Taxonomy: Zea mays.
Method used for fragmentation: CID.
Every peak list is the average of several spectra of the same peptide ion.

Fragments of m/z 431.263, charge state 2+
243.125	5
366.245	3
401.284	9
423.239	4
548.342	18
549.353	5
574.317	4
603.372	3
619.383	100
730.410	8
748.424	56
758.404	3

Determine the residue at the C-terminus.
Arginine (R)

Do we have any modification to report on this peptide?
None.

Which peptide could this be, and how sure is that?
LEAFLLR, 0.99

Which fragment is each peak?
y5 619.383; y6 748.424; y4 548.342; y3 401.284; y6-H2O 730.410; b2 243.125; y4 M+1 549.353; b5 574.317

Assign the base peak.
Ion y5 is the peak at m/z 619.383: the last 5 residues (AFLLR), charge 1+.

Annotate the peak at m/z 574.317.
The m/z 574.317 peak is b5, meaning the first 5 residues (LEAFL), charge 1+.

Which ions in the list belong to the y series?
y3, y4, y5 and y6.

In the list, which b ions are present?
b2 and b5.